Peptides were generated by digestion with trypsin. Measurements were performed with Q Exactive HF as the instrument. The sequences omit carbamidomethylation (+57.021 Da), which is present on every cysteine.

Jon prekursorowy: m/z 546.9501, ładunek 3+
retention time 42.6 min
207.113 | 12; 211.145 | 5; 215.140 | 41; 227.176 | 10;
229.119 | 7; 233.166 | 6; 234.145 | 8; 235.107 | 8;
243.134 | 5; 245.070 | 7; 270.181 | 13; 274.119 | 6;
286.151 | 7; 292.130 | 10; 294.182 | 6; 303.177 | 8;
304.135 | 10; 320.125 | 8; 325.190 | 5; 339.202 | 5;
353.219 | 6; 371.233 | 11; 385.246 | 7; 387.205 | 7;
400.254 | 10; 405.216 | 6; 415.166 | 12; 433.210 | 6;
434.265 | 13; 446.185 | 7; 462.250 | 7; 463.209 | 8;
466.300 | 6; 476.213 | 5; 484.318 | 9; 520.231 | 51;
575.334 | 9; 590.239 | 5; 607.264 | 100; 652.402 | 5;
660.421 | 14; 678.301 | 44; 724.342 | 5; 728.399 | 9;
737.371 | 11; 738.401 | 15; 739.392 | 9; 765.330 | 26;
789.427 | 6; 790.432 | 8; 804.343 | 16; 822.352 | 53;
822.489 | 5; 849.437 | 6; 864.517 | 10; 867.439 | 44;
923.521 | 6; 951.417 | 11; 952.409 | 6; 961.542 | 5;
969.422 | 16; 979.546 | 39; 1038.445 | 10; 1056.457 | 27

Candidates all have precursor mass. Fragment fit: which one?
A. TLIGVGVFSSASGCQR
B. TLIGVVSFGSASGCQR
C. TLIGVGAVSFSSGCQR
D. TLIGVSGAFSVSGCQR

TLIGVVSFGSASGCQR, candidate B.

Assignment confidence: high
Fragment matches: 607.26 y5, 822.35 y8, 520.23 y4, 678.30 y6, 215.14 b2, 1056.46 y10, 765.33 y7, 804.34 y8-H2O, 969.42 y9, 270.18 internal-IGV, 207.11 internal-SF-CO, 951.42 y9-H2O, 304.14 y5++, 292.13 internal-SFG, 1038.45 y10-H2O, 227.18 internal-LI, 484.32 b5, 463.21 y3, 235.11 internal-SF, 303.18 y2, 385.25 b4, 446.19 y3-NH3, 286.15 y2-NH3, 274.12 internal-SFG-H2O, 466.30 b5-H2O, 476.21 y9-H2O++, 961.54 b10, 590.24 y5-NH3, 652.40 b7-H2O